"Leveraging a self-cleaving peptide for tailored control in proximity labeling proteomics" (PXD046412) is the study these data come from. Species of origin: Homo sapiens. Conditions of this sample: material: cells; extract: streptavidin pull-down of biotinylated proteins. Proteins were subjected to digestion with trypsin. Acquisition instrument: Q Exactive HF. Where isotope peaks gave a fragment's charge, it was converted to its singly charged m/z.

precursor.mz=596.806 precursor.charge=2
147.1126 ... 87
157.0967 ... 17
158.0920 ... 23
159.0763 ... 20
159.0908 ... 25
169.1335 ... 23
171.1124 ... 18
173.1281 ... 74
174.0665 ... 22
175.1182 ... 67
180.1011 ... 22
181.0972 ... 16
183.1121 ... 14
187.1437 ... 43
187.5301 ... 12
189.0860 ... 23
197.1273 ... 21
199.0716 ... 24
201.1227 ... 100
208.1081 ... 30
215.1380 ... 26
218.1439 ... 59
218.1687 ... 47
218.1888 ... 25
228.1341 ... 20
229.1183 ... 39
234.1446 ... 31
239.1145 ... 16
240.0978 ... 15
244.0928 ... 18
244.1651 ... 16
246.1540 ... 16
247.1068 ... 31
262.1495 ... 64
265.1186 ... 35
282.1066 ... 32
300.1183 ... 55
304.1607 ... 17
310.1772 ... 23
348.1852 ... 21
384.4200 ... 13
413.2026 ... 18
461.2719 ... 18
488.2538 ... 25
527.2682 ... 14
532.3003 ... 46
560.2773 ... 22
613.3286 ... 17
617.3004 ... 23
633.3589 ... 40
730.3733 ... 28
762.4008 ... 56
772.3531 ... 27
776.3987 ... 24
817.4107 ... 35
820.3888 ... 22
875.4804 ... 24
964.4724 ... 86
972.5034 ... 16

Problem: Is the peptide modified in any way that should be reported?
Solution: No, there is none to report.

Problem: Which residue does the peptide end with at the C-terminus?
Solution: That is lysine (K).

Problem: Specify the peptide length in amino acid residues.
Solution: Peptide length = 11 residues.

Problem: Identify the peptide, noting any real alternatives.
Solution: DTTLETALNSK, 0.99

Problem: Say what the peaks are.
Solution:
ion	m/z
y1	147.1126
y2	234.1446
y3	348.1852
y4	461.2719
y5	532.3003
y6	633.3589
y7	762.4008
y8	875.4804
b2-H2O	199.0716
b3-H2O	300.1183
b4-H2O	413.2026
a2	189.0860

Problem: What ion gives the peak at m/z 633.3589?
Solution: The peak at m/z 633.3589 is y6: the last 6 residues (TALNSK), charge 1+.

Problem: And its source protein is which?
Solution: SWI/SNF-related matrix-associated actin-dependent regulator of chromatin subfamily A member 2 (SMARCA2, P51531), residues 403 to 413.

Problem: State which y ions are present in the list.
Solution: y1, y2, y3, y4, y5, y6, y7 and y8.

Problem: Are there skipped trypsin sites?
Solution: No site was missed.